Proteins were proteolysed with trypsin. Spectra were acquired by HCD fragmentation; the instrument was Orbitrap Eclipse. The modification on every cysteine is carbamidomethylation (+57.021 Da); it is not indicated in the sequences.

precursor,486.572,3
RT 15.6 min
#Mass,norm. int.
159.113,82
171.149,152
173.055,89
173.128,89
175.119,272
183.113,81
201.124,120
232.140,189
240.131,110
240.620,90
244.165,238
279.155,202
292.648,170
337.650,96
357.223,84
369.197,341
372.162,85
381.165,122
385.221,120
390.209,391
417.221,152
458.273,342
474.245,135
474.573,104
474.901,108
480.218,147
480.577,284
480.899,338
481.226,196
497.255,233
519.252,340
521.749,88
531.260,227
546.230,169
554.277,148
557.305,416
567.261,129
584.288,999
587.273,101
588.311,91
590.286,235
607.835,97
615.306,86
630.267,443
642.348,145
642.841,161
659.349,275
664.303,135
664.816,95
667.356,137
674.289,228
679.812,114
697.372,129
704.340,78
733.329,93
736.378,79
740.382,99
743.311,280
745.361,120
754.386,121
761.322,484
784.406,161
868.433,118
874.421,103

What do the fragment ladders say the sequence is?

A neutral mass of 1456.694 Da follows from the precursor at m/z 486.572 with charge 3+.

In the y series, reading runs from the C-terminus and begins at water plus a proton (19.018):
y1 175.119: +156.101 = R
y2 232.140: +57.021 = G
y3 369.197: +137.057 = H
y4 497.255: +128.058 = Q
y5 584.288: +87.033 = S
y6 697.372: +113.084 = L/I
y7 784.406: +87.034 = S
Remainder from the last y ion to MH+: 673.30 = an open gap

The b ions, taken from the N-terminus, build up from a proton (1.007):
b ion 546.230: +545.223 = an open gap
b ion 674.289: +128.059 = Q
b ion 761.322: +87.033 = S

Putting the steps together: <545.223>QSLSQHGR. This is not a full sequence. Mass does not tell L from I, so L stands for either.

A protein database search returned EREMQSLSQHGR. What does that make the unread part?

545.223 Da is EREM, whose residues add up to 545.227.
Its calculated mass is 1456.684 Da, and the precursor gives 1456.694.

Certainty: probable
Identified fragments: 584.288 y5, 761.322 b6, 369.197 y3, 480.899 precursor-17(3+), 743.311 b6-18, 175.119 y1, 497.255 y4, 674.289 b5, 481.226 b8(2+), 232.140 y2, 292.648 y5(2+), 546.230 b4, 784.406 y7, 567.261 y5-17, 697.372 y6, 381.165 b6(2+), 201.124 int SL, 337.650 b5(2+), 733.329 a6, 240.620 y4-17(2+), 173.128 int SL-28, 372.162 b6-18(2+), 183.113 int SL-18